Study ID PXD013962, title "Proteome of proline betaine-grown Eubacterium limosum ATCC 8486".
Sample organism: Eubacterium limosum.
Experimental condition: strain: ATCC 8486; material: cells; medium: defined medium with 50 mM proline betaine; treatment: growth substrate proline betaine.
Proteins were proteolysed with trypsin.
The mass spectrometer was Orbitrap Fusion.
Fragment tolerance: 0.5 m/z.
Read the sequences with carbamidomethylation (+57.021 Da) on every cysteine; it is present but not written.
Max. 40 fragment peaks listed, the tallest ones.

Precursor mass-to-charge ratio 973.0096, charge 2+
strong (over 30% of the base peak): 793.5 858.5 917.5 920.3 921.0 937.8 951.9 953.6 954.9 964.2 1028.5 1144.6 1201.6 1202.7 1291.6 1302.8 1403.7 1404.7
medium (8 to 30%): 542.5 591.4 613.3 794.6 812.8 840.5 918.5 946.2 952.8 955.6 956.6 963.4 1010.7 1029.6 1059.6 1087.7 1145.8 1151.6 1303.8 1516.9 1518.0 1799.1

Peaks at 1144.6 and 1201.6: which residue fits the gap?
The distance between the peaks is 57.0, which fits the residue mass of glycine (G), 57.0.

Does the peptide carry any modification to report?
No modifications to list.

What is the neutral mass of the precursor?
Subtract 1.00728 from the m/z and multiply the result by 2: 1944.005 Da.

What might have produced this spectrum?
  SDLIITTGGLGPTQDDLTK [0.99]

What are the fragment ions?
542.5 = b5+ | 591.4 = y5+ | 840.5 = b9-H2O+ | 858.5 = b9+ | 917.5 = y8+ | 918.5 = y8+ 13C | 953.6 = b10-H2O+ | 964.2 = parent-H2O++ | 1010.7 = b11-H2O+ | 1028.5 = b11+ | 1029.6 = b11+ 13C | 1087.7 = y10+ | 1144.6 = y11+ | 1145.8 = y11+ 13C | 1201.6 = y12+ | 1202.7 = y12+ 13C | 1302.8 = y13+ | 1303.8 = y13+ 13C | 1403.7 = y14+ | 1404.7 = y14+ 13C | 1516.9 = y15+ | 1518.0 = y15+ 13C | 1799.1 = b18+

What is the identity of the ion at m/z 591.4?
The signal at m/z 591.4 corresponds to y5+, namely the last 5 residues (DDLTK), charge 1+.

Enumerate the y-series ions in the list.
y5, y8, y10, y11, y12, y13, y14 and y15.